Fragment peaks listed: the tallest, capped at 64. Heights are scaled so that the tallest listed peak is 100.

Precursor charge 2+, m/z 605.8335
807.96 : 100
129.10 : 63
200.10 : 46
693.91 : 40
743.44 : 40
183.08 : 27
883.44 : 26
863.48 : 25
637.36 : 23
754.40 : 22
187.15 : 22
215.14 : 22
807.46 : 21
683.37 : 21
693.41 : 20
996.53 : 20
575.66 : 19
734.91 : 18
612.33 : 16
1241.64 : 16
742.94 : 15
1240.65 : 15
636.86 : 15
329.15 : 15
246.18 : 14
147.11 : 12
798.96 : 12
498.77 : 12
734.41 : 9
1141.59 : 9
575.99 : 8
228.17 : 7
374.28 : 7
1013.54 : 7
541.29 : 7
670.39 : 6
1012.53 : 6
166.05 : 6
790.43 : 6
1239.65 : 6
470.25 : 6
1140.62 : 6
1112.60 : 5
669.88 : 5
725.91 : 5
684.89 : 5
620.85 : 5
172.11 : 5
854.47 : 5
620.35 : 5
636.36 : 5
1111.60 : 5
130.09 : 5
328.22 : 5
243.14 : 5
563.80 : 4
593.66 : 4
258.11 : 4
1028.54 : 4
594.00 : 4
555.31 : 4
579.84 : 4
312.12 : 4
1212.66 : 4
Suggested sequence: TLLEAAAAHTGR
Confidence in the match: 99%
Modified residues: none
Calculated mass: 1209.6466 Da
Mass error: +4.8 ppm
Matched intensity: 21%
Cleavages seen: 8 of 11
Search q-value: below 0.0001
Species: Acididesulfobacillus acetoxydans
Observed mass: 1209.652 Da
Ions assigned:
| m/z | ion |
|---|---|
| 470.25 | y4 |
| 541.29 | y5 |
| 612.33 | y6 |
| 683.37 | y7 |
| 754.40 | y8 |
| 883.44 | y9 |
| 996.53 | y10 |
| 498.77 | y10^2+ |
| 555.31 | y11^2+ |
| 215.14 | b2 |
| 328.22 | b3 |
| 670.39 | b7 |
| 187.15 | a2 |

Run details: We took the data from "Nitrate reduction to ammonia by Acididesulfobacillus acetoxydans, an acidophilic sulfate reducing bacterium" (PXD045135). The origin of the sample is Acididesulfobacillus acetoxydans. The sample: strain: DSM 29876; material: cells; medium: anoxic basal medium with glycerol and yeast extract; time: mid-exponential phase; treatment: nitrate as electron acceptor (20 mM nitrate). The sample was digested using trypsin. The instrument was Orbitrap Exploris 480, and the fragmentation method was HCD.